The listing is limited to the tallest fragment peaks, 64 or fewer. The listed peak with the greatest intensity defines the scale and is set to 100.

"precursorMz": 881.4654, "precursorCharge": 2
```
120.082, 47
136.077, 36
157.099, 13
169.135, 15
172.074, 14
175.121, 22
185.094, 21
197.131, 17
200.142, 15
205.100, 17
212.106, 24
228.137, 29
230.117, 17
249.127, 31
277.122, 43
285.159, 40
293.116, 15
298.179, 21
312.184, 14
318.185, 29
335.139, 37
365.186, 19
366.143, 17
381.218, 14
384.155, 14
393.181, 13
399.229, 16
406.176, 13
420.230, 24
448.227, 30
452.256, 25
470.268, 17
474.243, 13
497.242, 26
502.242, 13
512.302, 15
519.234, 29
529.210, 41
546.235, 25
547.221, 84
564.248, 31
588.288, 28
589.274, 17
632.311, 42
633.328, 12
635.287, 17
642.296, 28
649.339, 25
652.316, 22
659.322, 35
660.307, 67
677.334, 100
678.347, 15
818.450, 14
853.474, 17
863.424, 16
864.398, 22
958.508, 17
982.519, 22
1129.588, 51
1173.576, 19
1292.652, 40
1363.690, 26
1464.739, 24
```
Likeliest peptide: SPITAYFENNLSLHR (very strong)
Modified residues: none | Precursor mass error: +18.0 ppm | Cleavages seen: 10 of 14 | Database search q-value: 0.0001 | Taxon: Leuconostoc gelidum | Neutral mass: 1760.916 Da | Order not shown by the fragments: S1-P2, N9-L11, S12-L13
Annotated peaks: 175.121 -> y1, 312.184 -> y2, 512.302 -> y4, 853.474 -> y7, 982.519 -> y8, 1129.588 -> y9, 1292.652 -> y10, 1363.690 -> y11, 1464.739 -> y12, 185.094 -> b2, 298.179 -> b3, 399.229 -> b4, 470.268 -> b5, 633.328 -> b6, 381.218 -> b4-H2O, 452.256 -> b5-H2O, 157.099 -> a2, 120.082 -> immonium F, 136.077 -> immonium Y

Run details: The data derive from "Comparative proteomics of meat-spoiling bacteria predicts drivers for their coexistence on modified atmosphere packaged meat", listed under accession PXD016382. Experimental condition: material: bacterial cells; medium: meat simulation medium; time: exponential growth phase. Digestion protease: trypsin. Fragment spectra were generated by HCD and measured on Q Exactive HF-X.